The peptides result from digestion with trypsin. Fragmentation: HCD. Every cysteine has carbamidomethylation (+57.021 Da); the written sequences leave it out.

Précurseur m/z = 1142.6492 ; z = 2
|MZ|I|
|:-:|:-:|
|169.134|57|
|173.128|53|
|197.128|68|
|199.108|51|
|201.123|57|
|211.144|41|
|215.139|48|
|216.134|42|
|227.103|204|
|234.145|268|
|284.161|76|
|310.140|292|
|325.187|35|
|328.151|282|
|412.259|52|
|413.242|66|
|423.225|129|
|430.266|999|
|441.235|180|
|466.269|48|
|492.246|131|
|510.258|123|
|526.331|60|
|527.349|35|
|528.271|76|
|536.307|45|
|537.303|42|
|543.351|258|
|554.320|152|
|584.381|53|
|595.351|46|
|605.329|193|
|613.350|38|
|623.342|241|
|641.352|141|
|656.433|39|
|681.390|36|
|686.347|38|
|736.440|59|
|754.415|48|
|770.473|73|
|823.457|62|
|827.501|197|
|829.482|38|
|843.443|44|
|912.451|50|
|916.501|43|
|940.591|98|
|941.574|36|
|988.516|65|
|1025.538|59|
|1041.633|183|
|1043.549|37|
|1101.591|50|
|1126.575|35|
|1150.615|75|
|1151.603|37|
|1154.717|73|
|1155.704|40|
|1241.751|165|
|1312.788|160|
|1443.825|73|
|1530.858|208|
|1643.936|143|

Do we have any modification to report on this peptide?
No, none.

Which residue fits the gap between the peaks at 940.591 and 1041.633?
The peaks are 101.042 apart, matching threonine (T) with residue mass 101.048.

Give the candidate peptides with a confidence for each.
SLPETIISMASLTLGNILPVSK
Confidence: 0.99

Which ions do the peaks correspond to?
169.134 → internal PV-CO
173.128 → a2
197.128 → internal PV
199.108 → internal PE-CO
201.123 → b2
211.144 → internal LP
215.139 → internal TI
216.134 → y2-H2O
227.103 → internal PE
234.145 → y2
284.161 → internal PVS
310.140 → internal PET-H2O
328.151 → internal PET
412.259 → y4-H2O
413.242 → y4-NH3
430.266 → y4
441.235 → internal LPET
510.258 → b5-H2O
528.271 → b5
543.351 → y5
554.320 → internal PETII
623.342 → b6-H2O
641.352 → b6
656.433 → y6
770.473 → y7
823.457 → b8-H2O
827.501 → y8
940.591 → y9
1025.538 → b10-H2O
1041.633 → y10
1043.549 → b10
1154.717 → y11
1241.751 → y12
1312.788 → y13
1443.825 → y14
1530.858 → y15
1643.936 → y16

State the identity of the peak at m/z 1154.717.
m/z 1154.717 corresponds to y11, i.e. the last 11 residues (LTLGNILPVSK), charge 1+.

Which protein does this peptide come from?
Adhesion G-protein coupled receptor F1 (ADGRF1, Q5T601), residues 474 to 495.

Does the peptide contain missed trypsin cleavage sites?
No missed cleavages.